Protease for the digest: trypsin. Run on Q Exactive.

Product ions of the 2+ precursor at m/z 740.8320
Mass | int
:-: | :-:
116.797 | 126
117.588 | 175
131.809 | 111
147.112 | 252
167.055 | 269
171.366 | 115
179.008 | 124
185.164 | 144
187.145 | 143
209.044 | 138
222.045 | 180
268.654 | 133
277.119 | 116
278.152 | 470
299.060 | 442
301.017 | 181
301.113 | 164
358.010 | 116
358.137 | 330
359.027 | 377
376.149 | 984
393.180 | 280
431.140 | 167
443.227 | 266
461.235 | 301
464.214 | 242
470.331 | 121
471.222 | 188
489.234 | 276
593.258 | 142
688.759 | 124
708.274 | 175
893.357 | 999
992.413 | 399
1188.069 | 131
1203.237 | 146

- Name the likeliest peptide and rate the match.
  [Gln->pyro-Glu]-QYTLVGQDEADMK (very strong, 99%)

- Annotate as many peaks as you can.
  y8 at 893.357 | b3 at 376.149 | y2 at 278.152 | b3-H2O at 358.137 | a4 at 461.235 | y3 at 393.180 | b4 at 489.234 | y1 at 147.112 | y4 at 464.214 | b4-H2O at 471.222 | y6 at 708.274 | internal DEAD at 431.140 | internal GQD at 301.113 | y5 at 593.258

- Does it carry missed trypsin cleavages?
  Missed sites: 0.

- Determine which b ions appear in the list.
  b3 and b4.